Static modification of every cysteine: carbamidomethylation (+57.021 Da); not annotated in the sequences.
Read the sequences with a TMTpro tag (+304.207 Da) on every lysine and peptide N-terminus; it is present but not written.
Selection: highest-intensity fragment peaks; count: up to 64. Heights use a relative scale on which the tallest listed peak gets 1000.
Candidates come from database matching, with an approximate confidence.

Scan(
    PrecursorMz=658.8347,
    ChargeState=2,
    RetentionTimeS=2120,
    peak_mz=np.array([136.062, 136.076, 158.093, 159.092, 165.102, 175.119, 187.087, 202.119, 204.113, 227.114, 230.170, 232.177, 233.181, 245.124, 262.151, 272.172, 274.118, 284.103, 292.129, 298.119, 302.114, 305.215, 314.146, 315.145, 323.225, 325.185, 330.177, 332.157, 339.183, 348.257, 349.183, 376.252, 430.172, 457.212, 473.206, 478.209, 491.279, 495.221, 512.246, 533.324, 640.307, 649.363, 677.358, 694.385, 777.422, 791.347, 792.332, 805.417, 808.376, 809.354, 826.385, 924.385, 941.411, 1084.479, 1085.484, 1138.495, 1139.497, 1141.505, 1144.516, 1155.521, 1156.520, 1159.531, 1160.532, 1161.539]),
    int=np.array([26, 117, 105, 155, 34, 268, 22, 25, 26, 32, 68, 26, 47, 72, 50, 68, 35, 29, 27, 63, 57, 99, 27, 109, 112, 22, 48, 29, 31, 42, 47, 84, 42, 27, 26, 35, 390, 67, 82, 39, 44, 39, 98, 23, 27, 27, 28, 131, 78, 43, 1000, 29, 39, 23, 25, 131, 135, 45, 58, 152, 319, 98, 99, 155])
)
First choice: ADWQYSSR
Certainty: very high
Precursor mass error: +5.1 ppm; Matched intensity: 62%; Backbone bonds with an ion: 7 of 7; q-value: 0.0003; Taxon: Mus musculus; Stretches of unproven order: none
Fragment ions: Y immonium at 136.076, y1-NH3+ at 158.093, W immonium at 159.092, y1+ at 175.119, y2-NH3+ at 245.124, y2+ at 262.151, internal DW-CO at 274.118, internal QY at 292.129, internal DW at 302.114, cleaved tag at 305.215, internal WQ at 315.145, y3-NH3+ at 332.157, a1+ at 348.257, y3+ at 349.183, b1+ at 376.252, internal DWQ at 430.172, internal WQY at 478.209, b2+ at 491.279, y4-NH3+ at 495.221, y4+ at 512.246, y5+ at 640.307, a3+ at 649.363, b3+ at 677.358, a4+ at 777.422, b4+ at 805.417, y6-H2O+ at 808.376, y6-NH3+ at 809.354, y6+ at 826.385, y7-NH3+ at 924.385, y7+ at 941.411

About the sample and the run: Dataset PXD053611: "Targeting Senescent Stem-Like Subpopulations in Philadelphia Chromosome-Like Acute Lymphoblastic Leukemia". Species of origin: Mus musculus. Sample conditions: run type: fraction series; material: leukemia cells from xenograft; health: CRLF2-rearranged Ph-like B-cell acute lymphoblastic leukemia; treatment: ruxolitinib in vivo; extract: TiO2 phosphopeptide enrichment; mixed channels: ruxolitinib 0, 3, 7, 28, 56 days in two xenograft models; fraction: 20. The enzyme used for digestion was trypsin. Precursors were fragmented using HCD; instrument: Q Exactive HF.